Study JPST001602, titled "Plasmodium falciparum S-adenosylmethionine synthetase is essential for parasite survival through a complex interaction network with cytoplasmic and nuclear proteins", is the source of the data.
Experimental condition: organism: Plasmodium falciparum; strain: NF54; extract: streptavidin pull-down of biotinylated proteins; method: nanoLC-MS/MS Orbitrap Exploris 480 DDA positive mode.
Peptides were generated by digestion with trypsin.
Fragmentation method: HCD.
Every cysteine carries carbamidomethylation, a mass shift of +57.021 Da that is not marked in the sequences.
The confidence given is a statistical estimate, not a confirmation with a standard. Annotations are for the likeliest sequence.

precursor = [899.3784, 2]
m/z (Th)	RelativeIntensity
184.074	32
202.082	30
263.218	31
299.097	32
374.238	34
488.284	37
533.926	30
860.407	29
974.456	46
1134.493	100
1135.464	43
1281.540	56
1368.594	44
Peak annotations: [(1134.493, "y9"), (1281.540, "y10"), (974.456, "y8"), (1368.594, "y11"), (488.284, "y4"), (374.238, "y3"), (184.074, "b2-H2O"), (299.097, "b3-NH3"), (202.082, "b2"), (860.407, "y7")]
Plausible peptides: {"NSNNSFCNNEENNLK": "high"}
Chemical formula: C70H108N24O30S
Monoisotopic mass: 1796.7384 Da
Intensity explained: 81%
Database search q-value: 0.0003
Precursor neutral mass: 1796.742 Da